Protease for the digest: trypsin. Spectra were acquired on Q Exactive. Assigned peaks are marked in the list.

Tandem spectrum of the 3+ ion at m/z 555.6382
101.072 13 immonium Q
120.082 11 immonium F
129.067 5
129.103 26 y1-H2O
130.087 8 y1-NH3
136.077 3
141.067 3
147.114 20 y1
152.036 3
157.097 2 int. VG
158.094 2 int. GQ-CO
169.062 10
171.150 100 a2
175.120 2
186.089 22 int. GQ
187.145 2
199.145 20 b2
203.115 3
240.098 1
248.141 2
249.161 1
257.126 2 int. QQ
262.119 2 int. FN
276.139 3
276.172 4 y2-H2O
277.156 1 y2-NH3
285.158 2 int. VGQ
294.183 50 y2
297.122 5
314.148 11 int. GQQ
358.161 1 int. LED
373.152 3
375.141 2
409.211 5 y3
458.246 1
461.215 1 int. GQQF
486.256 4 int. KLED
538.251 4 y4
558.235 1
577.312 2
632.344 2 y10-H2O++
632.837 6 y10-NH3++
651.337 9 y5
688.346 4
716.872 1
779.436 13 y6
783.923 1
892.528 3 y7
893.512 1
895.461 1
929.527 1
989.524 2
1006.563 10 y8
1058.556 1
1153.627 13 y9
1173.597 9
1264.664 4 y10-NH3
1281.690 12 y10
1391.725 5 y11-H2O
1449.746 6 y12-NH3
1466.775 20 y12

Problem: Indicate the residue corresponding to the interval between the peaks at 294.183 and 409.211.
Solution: The gap is 115.028, which matches aspartate (D), residue mass 115.027.

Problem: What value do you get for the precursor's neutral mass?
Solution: Taking the proton mass 1.00728 off the m/z and then multiplying by 3 gives 1663.893 Da.

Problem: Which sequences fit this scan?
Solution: VVGQQFNIKLEDFK
Reliability: 0.99

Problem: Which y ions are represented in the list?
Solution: y1, y2, y3, y4, y5, y6, y7, y8, y9, y10 and y12.

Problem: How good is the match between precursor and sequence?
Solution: That is an error of -0.4 ppm, since the calculated m/z is 555.6384.

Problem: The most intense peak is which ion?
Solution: m/z 171.150 is labelled a2, which refers to the first 2 residues (VV), charge 1+, minus CO.

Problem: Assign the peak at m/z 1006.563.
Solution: Peak at m/z 1006.563, assigned y8: the last 8 residues (NIKLEDFK), charge 1+.